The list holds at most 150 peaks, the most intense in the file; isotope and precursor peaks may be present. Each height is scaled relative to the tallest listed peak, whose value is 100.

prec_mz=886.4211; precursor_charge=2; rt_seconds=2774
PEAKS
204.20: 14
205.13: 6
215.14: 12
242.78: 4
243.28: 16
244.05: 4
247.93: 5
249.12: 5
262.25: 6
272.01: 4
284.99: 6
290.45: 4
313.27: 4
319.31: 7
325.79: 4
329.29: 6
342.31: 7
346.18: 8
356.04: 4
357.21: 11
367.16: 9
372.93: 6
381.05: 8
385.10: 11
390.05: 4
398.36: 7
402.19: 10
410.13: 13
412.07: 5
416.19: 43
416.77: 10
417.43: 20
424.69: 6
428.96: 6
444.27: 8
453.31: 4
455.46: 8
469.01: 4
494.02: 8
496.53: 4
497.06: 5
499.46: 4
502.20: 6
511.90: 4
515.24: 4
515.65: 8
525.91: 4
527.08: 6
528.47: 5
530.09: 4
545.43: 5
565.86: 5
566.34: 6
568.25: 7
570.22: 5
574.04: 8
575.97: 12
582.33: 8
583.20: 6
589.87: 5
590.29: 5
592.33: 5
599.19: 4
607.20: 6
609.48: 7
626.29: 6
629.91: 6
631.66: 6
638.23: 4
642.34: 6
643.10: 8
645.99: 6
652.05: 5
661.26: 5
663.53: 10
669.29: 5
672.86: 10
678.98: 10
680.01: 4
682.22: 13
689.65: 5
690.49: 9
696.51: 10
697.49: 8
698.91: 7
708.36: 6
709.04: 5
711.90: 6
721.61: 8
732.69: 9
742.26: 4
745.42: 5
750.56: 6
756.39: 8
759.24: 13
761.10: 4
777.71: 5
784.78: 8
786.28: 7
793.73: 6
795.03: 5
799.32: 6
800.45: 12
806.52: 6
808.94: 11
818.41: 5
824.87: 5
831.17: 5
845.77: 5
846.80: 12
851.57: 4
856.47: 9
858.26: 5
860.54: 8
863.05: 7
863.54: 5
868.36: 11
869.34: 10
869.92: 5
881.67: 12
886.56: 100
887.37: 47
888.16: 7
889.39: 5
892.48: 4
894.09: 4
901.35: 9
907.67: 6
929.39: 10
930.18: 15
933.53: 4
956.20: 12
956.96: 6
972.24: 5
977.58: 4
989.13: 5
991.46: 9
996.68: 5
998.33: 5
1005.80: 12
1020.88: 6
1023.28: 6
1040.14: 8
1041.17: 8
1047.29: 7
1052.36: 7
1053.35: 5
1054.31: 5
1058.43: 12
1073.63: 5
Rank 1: LENSAQAEEGLDVPDGK [very high, 99%]
Modified residues: none; Elemental formula: C73H118N20O31; Calculated monoisotopic mass: 1770.8272 Da; Error: +0.3 ppm; Share of listed intensity explained: 11%; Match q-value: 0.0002; Protein: E3 ubiquitin-protein ligase Mdm2 (Mdm2, P23804); Protein positions: 345-361; Taxon: Mus musculus; Order not shown by the fragments: L1-E2, A5-E8, G10-V13, P14-D15, G16-K17
Annotation: 204.20 -> y2+, 215.14 -> a2+, 243.28 -> b2+, 329.29 -> a3+, 357.21 -> b3+, 416.19 -> y4+, 444.27 -> b4+, 626.29 -> b6-NH3+, 800.45 -> y8+, 929.39 -> y9+

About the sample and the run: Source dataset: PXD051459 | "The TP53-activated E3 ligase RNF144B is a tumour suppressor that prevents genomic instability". The sample is from Mus musculus. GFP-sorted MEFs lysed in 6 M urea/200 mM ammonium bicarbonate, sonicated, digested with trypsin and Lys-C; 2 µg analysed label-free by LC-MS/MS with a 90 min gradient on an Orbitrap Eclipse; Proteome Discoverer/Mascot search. Conditions of this sample: material: oncogene-expressing (E1A, HRas G12V) mouse embryonic fibroblasts; genotype: control shRNA (Renilla); medium: DMEM with 10% FBS. The proteins were cleaved with trypsin. Fragmentation: HCD; instrument: Orbitrap Eclipse. Fragment tolerance: 0.5 m/z.